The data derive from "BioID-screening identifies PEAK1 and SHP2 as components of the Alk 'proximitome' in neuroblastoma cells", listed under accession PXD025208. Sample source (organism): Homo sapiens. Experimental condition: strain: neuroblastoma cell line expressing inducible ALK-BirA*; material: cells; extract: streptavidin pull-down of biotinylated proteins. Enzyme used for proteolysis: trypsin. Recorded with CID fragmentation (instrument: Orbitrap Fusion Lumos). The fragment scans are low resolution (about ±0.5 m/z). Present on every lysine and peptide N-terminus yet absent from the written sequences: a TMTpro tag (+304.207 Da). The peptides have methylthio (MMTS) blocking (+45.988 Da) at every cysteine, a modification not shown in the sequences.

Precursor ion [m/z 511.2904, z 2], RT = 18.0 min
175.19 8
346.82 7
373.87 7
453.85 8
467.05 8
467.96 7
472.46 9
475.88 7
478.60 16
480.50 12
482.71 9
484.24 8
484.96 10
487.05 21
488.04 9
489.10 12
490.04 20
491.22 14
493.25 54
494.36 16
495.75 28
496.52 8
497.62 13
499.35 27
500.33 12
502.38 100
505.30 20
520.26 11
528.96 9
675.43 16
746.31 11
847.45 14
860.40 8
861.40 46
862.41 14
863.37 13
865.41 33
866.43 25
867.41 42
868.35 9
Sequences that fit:
#1 GQANATR (highly likely, 90%)
Error: +2.5 ppm
Bonds covered: 4 of 6
Assignments:
175.19 8 y1
346.82 7 n/a
373.87 7 n/a
453.85 8 n/a
467.05 8 n/a
467.96 7 n/a
472.46 9 n/a
475.88 7 n/a
478.60 16 n/a
480.50 12 n/a
482.71 9 n/a
484.24 8 n/a
484.96 10 n/a
487.05 21 n/a
488.04 9 n/a
489.10 12 n/a
490.04 20 b2
491.22 14 n/a
493.25 54 n/a
494.36 16 n/a
495.75 28 n/a
496.52 8 n/a
497.62 13 n/a
499.35 27 n/a
500.33 12 n/a
502.38 100 p-H2O^2
505.30 20 n/a
520.26 11 n/a
528.96 9 n/a
675.43 16 b4
746.31 11 b5
847.45 14 b6
860.40 8 n/a
861.40 46 n/a
862.41 14 n/a
863.37 13 n/a
865.41 33 n/a
866.43 25 n/a
867.41 42 n/a
868.35 9 n/a